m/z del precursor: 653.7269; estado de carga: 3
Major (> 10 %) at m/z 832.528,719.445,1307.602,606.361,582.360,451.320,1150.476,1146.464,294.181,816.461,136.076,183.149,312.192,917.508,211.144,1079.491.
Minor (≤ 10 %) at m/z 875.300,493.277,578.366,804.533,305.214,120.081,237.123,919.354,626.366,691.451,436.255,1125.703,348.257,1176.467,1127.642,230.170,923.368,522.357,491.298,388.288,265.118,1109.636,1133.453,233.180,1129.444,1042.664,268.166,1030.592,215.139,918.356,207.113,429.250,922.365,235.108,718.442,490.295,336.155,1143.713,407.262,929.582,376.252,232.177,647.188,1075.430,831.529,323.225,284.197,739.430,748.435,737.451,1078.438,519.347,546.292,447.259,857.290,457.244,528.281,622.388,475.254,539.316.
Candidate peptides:
1) (tmtpro)-MGLLLPLTYAMK(tmtpro), 0.99
Precursor error: -0.3 ppm | Intensity explained: 70% | Measured neutral mass: 1958.159 Da | Peptide ends: one end was not made by the enzyme | Residues the ladder does not order: Y9-A10
Marked peaks:
- 136.076: Y immonium
- 183.149: internal LP-CO
- 207.113: internal YA-CO
- 211.144: internal LP
- 215.139: internal LT
- 235.108: internal YA
- 237.123: internal TY-CO
- 265.118: internal TY
- 284.197: internal GLL
- 294.181: internal PLT-H2O
- 305.214: whole tag
- 312.192: internal PLT
- 336.155: internal TYA
- 436.255: b1
- 451.320: y1
- 475.254: internal PLTY
- 493.277: b2
- 546.292: internal PLTYA
- 578.366: a3
- 582.360: y2
- 606.361: b3
- 691.451: a4
- 719.445: b4
- 804.533: a5
- 816.461: y4
- 832.528: b5
- 917.508: y5
- 929.582: b6
- 1030.592: y6
- 1042.664: b7
- 1109.636: y7-H2O
- 1125.703: b8-H2O
- 1127.642: y7
- 1143.713: b8

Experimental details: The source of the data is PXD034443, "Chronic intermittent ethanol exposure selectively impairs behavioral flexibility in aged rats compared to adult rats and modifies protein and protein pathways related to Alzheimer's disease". Source species: Rattus norvegicus. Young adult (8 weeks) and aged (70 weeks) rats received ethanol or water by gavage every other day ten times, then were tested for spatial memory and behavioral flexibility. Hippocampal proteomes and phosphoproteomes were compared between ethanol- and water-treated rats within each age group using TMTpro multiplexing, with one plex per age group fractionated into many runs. Experimental condition: material: hippocampus; time: aged (70 weeks old at start); tmt mix: ethanol gavage and water gavage rats; fraction: 12. The proteins had been digested by trypsin. Mass spectrometer: Q Exactive HF.